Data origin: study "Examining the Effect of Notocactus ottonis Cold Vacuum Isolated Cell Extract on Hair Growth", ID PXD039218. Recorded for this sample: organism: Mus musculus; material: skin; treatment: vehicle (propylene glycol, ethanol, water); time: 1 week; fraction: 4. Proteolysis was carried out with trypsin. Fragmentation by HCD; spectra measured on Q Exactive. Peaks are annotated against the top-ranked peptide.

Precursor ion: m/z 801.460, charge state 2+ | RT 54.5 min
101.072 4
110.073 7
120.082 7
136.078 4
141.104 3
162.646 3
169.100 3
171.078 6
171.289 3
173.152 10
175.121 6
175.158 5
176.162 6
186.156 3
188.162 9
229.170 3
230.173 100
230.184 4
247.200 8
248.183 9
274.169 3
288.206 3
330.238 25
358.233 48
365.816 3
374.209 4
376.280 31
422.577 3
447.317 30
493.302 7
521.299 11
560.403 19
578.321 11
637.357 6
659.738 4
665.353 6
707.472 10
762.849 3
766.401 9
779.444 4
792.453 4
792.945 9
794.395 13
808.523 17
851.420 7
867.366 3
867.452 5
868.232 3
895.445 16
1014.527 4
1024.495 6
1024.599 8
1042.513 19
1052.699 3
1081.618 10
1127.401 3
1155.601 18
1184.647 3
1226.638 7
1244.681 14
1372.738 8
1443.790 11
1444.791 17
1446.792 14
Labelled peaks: y1 376.28 | y2 447.32 | y3 560.40 | y4 707.47 | y5 808.52 | y7 1024.60 | y8 1081.62 | y9 1244.68 | b1 358.23 | b2 521.30 | b3 578.32 | b4 665.35 | b5 794.40 | b6 895.45 | b7 1042.51 | b8 1155.60 | b9 1226.64 | b7-H2O 1024.50 | a1 330.24 | a2 493.30 | a4 637.36 | a5 766.40 | a6 867.45 | a7 1014.53 | precursor-H2O^2 792.45 | precursor-NH3^2 792.95 | Imm-Q 101.07 | Imm-F 120.08 | Imm-Y 136.08 | whole tag 230.17
Possible peptides:
#1 (+229.16)-QYGSETFLAK(+229.16) | 0.99
Modifications: a TMT 6/10/11-plex tag on the N-terminus and a TMT 6/10/11-plex tag on K10
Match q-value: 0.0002
Measured neutral mass: 1600.905 Da
Residues whose order the peaks leave open: none